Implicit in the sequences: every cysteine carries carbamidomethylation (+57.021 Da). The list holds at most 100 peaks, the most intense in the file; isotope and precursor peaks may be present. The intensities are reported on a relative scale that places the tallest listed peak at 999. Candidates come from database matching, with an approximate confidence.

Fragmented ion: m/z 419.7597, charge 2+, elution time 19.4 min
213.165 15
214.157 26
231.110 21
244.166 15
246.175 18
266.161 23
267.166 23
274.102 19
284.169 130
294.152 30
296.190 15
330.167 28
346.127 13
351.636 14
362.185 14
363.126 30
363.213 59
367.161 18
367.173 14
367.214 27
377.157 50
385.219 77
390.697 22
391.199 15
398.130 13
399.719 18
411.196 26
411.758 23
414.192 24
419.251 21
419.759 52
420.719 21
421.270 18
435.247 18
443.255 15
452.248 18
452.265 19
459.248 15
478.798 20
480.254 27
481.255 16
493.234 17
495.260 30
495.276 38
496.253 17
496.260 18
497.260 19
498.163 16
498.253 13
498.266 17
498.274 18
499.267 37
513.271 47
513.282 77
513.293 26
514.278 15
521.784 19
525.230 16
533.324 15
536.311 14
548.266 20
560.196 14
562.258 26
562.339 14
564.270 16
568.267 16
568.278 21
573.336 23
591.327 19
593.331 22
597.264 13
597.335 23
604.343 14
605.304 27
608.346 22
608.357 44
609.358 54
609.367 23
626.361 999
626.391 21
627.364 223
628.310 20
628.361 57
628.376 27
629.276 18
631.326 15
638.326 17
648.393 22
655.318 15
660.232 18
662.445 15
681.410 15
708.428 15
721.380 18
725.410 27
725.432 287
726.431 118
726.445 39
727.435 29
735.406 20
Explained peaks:
m/z 284.169: y2
m/z 385.219: y3
m/z 513.282: y4
m/z 626.361: y5
m/z 725.432: y6
m/z 363.213: y6++
m/z 266.161: y2-H2O
m/z 367.214: y3-H2O
m/z 495.260: y4-H2O
m/z 496.253: y4-NH3
m/z 608.357: y5-H2O
m/z 419.759: parent++
m/z 367.173: int(QTH)
m/z 480.254: int(LQTH)
m/z 481.255: int(LQTH) 13C
m/z 496.260: y4-H2O 13C
m/z 627.364: y5 13C
m/z 726.431: y6 13C
m/z 727.435: y6 13C2
Match: LVLQTHK (0.95)
Calculated monoisotopic mass: 837.5072 Da; Precursor error: -2.8 ppm; Matched intensity: 57%; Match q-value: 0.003; Observed mass: 837.505 Da; Stretches of unproven order: H6-K7

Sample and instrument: The sample originates from Candidatus Lokiarchaeum ossiferum. Sample conditions: material: formaldehyde-crosslinked cell lysate; treatment: anti-Lokiactin antibody pull-down; extract: immunoprecipitation, on-bead digest. Digestion: trypsin. Instrument used: timsTOF HT.